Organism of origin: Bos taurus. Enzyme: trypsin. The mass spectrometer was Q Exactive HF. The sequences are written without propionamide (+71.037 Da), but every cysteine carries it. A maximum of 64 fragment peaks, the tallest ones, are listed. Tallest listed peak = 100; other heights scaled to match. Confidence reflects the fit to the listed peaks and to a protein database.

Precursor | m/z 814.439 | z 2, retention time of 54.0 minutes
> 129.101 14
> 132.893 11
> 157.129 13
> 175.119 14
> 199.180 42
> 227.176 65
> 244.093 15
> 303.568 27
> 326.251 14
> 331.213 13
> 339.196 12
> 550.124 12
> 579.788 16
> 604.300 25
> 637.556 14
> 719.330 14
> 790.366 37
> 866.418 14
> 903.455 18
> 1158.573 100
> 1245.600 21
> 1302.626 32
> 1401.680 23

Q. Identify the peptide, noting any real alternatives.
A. LLVGSPSALADQATER (confidence 0.99)

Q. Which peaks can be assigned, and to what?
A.
1158.573,y11
227.176,b2
199.180,a2
790.366,y7
1302.626,y13
604.300,y5
1401.680,y14
1245.600,y12
903.455,y8
579.788,y11(2+)
244.093,int DQ
175.119,y1
719.330,y6

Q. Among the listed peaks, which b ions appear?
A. b2.